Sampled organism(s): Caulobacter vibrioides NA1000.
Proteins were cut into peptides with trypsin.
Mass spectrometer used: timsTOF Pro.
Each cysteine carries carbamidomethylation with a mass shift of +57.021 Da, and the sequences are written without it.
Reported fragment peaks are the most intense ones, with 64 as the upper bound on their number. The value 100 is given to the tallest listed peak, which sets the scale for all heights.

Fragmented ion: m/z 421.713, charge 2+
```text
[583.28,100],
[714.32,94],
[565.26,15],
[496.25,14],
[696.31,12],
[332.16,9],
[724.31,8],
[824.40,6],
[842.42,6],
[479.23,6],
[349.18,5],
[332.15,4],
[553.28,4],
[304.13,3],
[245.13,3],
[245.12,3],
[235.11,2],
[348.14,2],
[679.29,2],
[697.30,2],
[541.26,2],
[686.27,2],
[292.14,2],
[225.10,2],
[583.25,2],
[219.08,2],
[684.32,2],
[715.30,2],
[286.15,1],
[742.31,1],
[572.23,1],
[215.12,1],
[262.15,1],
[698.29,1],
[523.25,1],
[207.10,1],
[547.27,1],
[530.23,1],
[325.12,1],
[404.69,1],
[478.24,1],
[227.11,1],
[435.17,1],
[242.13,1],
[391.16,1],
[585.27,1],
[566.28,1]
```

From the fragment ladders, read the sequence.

Given a precursor m/z of 421.713 and a charge of 2+, the neutral mass equals 841.411 Da.

The y series is read from the C-terminus and starts from water plus a proton (19.018):
y2 262.15: +243.13 = possibly D + K, or R + S
y3 349.18: +87.03 = S
y4 496.25: +147.07 = F
y5 583.28: +87.03 = S
y6 714.32: +131.04 = M
The whole peptide (MH+) lies 128.10 above the last y ion, matching K

From these steps alone: KMSFS[gap 243.13].

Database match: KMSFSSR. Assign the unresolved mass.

243.13 Da is SR, whose residues add up to 243.133.
The whole peptide comes to 841.412 Da, against 841.411 measured.

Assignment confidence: confident
Labelled peaks: 219.08 = internal MS | 235.11 = internal SF | 245.12 = y2-NH3 | 262.15 = y2 | 292.14 = y5++ | 332.16 = y3-NH3 | 349.18 = y3 | 478.24 = y4-H2O | 479.23 = y4-NH3 | 496.25 = y4 | 565.26 = y5-H2O | 583.28 = y5 | 696.31 = y6-H2O | 697.30 = y6-NH3 | 714.32 = y6 | 842.42 = precursor